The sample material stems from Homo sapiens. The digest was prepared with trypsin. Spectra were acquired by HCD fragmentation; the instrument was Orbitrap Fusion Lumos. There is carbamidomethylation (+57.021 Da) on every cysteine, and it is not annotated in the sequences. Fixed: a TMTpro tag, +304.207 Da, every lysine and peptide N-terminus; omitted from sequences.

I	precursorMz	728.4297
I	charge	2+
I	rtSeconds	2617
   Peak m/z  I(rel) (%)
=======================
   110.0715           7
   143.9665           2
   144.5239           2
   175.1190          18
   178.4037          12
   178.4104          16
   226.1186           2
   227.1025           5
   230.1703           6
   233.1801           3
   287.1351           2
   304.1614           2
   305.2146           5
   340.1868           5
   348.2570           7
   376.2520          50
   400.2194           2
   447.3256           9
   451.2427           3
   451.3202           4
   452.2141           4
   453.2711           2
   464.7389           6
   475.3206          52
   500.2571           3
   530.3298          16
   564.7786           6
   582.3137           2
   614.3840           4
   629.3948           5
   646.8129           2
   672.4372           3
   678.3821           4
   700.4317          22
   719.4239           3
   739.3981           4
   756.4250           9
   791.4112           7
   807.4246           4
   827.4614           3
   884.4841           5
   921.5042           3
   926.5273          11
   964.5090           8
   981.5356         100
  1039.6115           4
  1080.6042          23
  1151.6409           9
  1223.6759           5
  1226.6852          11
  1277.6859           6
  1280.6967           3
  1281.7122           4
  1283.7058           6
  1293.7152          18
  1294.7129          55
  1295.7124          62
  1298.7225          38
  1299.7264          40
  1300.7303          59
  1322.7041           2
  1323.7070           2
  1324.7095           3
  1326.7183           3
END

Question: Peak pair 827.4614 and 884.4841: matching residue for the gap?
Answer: The gap is 57.0227, which matches glycine (G), residue mass 57.0215.

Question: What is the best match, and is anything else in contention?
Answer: AVPGAPELLER (confidence 99%)

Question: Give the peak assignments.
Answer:
175.1190  y1
304.1614  y2
530.3298  y4
756.4250  y6
827.4614  y7
884.4841  y8
981.5356  y9
1080.6042  y10
376.2520  b1
475.3206  b2
629.3948  b4
700.4317  b5
926.5273  b7
1039.6115  b8
287.1351  y2-NH3
400.2194  y3-NH3
739.3981  y6-NH3
964.5090  y9-NH3
348.2570  a1
447.3256  a2
672.4372  a5
719.4239  prec-H2O++
226.1186  int(PGA)
227.1025  int(PE)
340.1868  int(PEL)
452.2141  int(PGAPE)
453.2711  int(PELL)
582.3137  int(PELLE)
305.2146  cleaved tag

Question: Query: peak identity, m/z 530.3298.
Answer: At m/z 530.3298 the ion is y4, which denotes the last 4 residues (LLER), charge 1+.

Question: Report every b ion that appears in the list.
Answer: b1, b2, b4, b5, b7 and b8.

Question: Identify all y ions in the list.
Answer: y1, y2, y4, y6, y7, y8, y9 and y10.